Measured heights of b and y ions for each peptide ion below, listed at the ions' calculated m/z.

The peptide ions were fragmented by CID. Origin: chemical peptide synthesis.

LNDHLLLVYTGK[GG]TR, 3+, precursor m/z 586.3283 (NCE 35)
175.1190; 3 [y1]
228.1343; 6 [b2]
259.6559; 2 [y3++]
276.1666; 16 [y2]
288.1666; 5 [y4++]
338.6905; 23 [y5++]
343.1612; 3 [b3]
353.6978; 4 [b6++]
410.2398; 5 [b7++]
420.2221; 47 [y6++]
459.7740; 16 [b8++]
469.7563; 10 [y7++]
480.2201; 4 [b4]
518.3045; 17 [y3]
526.2984; 7 [y8++]
541.3057; 20 [b9++]
575.3260; 100 [y4]
591.8295; 2 [b10++]
593.3042; 3 [b5]
620.3402; 3 [b11++]
639.3824; 1 [y10++]
676.3737; 70 [y5]
706.3882; 15 [b6]
707.9119; 5 [y11++]
741.4092; 8 [b12++]
765.4254; 7 [y12++]
791.9330; 5 [b13++]
819.4723; 32 [b7]
822.4468; 12 [y13++]
839.4370; 42 [y6]
918.5407; 53 [b8]
938.5054; 6 [y7]
1081.6040; 12 [b9]

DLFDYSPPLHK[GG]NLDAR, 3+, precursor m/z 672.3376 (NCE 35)
229.1183; 12 [b2]
246.1561; 17 [y2]
361.1830; 2 [y3]
376.1867; 8 [b3]
474.2671; 1 [y4]
484.2570; 3 [y7++]
491.2137; 13 [b4]
588.3100; 3 [y5]
589.3254; 8 [y9++]
593.2824; 2 [b10++]
637.8518; 86 [y10++]
654.2770; 26 [b5]
681.3679; 56 [y11++]
741.3090; 16 [b6]
762.8995; 100 [y12++]
771.3728; 8 [b12++]
820.4130; 88 [y13++]
827.9149; 1 [b13++]
830.4479; 4 [y6]
838.3618; 1 [b7]
885.4283; 50 [b14++]
893.9472; 81 [y14++]
920.9468; 2 [b15++]
967.5068; 2 [y7]
1177.6437; 2 [y9]
1541.7383; 1 [b12]

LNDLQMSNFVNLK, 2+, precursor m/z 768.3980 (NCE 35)
228.1343; 8 [b2]
260.1969; 12 [y2]
343.1612; 41 [b3]
374.2398; 71 [y3]
411.2294; 20 [y7++]
456.2453; 27 [b4]
473.3082; 49 [y4]
540.7789; 14 [y9++]
584.3038; 27 [b5]
597.3210; 37 [y10++]
620.3766; 61 [y5]
654.8345; 22 [y11++]
711.8559; 31 [y12++]
715.3444; 14 [b6]
734.4196; 61 [y6]
802.3763; 16 [b7]
821.4516; 2 [y7]
916.4193; 14 [b8]
952.4921; 96 [y8]
1063.4877; 41 [b9]
1080.5507; 100 [y9]
1162.5562; 35 [b10]
1193.6348; 22 [y10]
1276.5990; 20 [b11]
1308.6616; 22 [y11]
1389.6831; 22 [b12]
1422.7046; 2 [y12]